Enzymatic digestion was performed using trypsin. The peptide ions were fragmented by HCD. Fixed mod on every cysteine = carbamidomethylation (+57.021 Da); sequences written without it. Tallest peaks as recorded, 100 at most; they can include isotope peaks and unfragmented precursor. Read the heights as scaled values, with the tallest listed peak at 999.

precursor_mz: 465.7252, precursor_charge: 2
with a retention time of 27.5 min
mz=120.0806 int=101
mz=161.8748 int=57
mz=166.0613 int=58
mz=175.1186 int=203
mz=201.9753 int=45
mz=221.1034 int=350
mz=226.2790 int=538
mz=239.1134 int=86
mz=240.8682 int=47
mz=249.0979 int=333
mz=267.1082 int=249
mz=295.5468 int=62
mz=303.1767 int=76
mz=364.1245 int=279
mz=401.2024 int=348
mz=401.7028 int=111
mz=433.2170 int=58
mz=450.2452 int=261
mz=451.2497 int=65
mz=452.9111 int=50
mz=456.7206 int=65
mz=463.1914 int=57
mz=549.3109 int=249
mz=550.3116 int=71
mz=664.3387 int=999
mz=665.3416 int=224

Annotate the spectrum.
y1: 175.1186
y2: 303.1767
y3: 450.2452
y4: 549.3109
y5: 664.3387
y6 2+: 401.2024
b2: 267.1082
y3-NH3: 433.2170
b2-H2O: 249.0979
b3-H2O: 364.1245
b4-H2O: 463.1914
a2: 239.1134
parent-H2O 2+: 456.7206
F immonium: 120.0806
y6 2+ isotope: 401.7028
y3 isotope: 451.2497
y4 isotope: 550.3116
y5 isotope: 665.3416

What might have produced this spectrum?
EHDVFQR
ID confidence: high, 99%

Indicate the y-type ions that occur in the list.
y1, y2, y3, y4, y5 and y6.

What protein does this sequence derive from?
DnaJ-like protein (CHLRE_17g701500v5, A0A2K3CNY6, Chlamydomonas reinhardtii), residues 286 to 292.

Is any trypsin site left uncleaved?
None were missed.